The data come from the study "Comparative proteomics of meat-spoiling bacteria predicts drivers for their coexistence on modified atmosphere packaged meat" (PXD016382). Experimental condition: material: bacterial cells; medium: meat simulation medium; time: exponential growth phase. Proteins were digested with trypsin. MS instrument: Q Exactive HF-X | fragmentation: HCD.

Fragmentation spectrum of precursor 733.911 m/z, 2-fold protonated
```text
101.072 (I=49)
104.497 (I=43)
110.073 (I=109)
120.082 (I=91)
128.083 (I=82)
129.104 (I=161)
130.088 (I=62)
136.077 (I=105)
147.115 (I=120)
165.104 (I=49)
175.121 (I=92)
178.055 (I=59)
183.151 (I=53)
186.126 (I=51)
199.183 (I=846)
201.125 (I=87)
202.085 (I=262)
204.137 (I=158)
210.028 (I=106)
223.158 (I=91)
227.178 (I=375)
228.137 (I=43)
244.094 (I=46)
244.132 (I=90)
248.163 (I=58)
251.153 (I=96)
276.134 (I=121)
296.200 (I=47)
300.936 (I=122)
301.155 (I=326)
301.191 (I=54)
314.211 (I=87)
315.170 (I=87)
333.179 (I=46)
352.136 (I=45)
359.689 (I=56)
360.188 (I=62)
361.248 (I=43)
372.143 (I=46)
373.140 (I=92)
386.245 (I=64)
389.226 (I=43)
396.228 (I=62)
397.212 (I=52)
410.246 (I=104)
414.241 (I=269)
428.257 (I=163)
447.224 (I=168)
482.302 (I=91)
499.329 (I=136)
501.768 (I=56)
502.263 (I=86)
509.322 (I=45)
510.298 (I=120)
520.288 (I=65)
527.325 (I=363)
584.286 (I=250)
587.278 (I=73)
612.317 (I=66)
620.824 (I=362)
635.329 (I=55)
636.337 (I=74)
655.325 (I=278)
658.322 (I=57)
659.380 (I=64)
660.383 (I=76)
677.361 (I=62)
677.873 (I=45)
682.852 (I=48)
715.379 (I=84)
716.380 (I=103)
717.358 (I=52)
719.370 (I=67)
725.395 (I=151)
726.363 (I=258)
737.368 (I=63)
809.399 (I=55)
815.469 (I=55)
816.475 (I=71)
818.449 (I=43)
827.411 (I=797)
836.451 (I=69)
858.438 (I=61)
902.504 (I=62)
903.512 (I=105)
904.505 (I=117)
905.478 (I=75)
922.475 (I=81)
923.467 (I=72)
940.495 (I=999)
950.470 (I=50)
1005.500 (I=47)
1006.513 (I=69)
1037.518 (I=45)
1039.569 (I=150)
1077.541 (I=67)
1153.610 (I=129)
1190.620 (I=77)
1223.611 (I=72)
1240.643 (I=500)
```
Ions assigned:
- y1+ +K, 147.115
- y2+ +G, 204.137
- y3+ +E, 333.179
- y4+ +N, 447.224
- y5+ +H, 584.286
- y6+ +A, 655.325
- y7+ +A, 726.363
- y8+ +T, 827.411
- y9+ +I, 940.495
- y10+ +V, 1039.569
- y10++, 520.288
- y11+ +N, 1153.610
- y12+ +S, 1240.643
- y12++, 620.824
- y13++ +I, 677.361
- b2+ +LI, 227.178
- b3+ +S, 314.211
- b4+ +N, 428.257
- b5+ +V, 527.325
- y1-H2O+, 129.104
- y1-NH3+, 130.088
- y2-H2O+, 186.126
- y3-H2O+, 315.170
- y8-H2O+, 809.399
- y9-NH3+, 923.467
- y12-NH3+, 1223.611
- y12-NH3++, 612.317
- b3-H2O+, 296.200
- b4-H2O+, 410.246
- b5-NH3+, 510.298
- a2+, 199.183
- a5+, 499.329
- precursor-NH3++, 725.395
- int IS, 201.125
- int SN, 202.085
- int NE, 244.094
- int TAA, 244.132
- int SNV, 301.155
- int ISNV, 414.241
- immonium H, 110.073
Rank 1: LISNVITAAHNEGK
Conf.: 0.99
Molecular formula: C63H107N19O21
Theoretical neutral mass: 1465.7889 Da
Share of listed intensity explained: 68%
Bond coverage: 13 of 13
Looks chimeric with: GMYMQTVGDANPGK/2 at m/z 734.84, with y3+ 301.191, b3+ 352.136, y7+ 658.322, y9+ 858.438